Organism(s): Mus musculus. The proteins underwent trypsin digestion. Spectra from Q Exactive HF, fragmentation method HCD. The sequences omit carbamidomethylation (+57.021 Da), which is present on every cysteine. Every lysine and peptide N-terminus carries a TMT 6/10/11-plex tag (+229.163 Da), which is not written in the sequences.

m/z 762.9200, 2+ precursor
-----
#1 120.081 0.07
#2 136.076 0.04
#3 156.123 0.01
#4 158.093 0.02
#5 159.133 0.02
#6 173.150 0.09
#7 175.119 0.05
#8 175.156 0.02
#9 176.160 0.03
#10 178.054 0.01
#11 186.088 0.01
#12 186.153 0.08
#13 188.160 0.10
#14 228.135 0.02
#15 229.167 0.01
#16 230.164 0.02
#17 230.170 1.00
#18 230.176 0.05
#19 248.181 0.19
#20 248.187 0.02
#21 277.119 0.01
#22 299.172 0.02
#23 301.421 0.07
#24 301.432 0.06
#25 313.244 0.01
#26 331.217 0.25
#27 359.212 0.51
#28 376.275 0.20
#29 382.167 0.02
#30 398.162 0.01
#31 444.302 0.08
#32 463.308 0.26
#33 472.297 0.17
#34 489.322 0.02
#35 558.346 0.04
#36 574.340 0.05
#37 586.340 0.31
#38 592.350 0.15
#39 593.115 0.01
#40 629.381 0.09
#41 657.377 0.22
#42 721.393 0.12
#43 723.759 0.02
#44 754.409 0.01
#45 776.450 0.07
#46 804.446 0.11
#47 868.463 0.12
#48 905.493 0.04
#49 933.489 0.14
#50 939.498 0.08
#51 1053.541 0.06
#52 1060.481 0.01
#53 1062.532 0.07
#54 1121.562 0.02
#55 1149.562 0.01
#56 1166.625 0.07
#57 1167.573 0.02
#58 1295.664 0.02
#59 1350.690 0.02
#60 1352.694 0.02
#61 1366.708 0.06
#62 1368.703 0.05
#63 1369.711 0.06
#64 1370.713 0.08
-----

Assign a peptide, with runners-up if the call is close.
1. ELNAFEESK	firm, 99%

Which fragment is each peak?
230.17 [whole tag]; 359.21 [b1]; 586.34 [b3]; 463.31 [y2]; 331.22 [a1]; 657.38 [b4]; 376.28 [y1]; 472.30 [b2]; 592.35 [y3]; 933.49 [b6]; 868.46 [y5]; 721.39 [y4]; 804.45 [b5]; 629.38 [a4]; 939.50 [y6]; 444.30 [a2]; 120.08 [imm. F]; 1166.63 [y8]; 1062.53 [b7]; 776.45 [a5]; 1053.54 [y7]; 574.34 [y3-H2O]; 905.49 [a6]; 558.35 [a3]; 228.14 [int. LN]; 299.17 [int. LNA]; 158.09 [int. NA-CO]; 1121.56 [a8]; 1149.56 [b8]; 754.41 [precursor-NH3^2+]; 186.09 [int. NA]; 277.12 [int. FE]

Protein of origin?
Centrosomal protein 20 (Cep20, Q9CZS3), residues 92 to 100.

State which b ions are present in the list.
b1, b2, b3, b4, b5, b6, b7 and b8.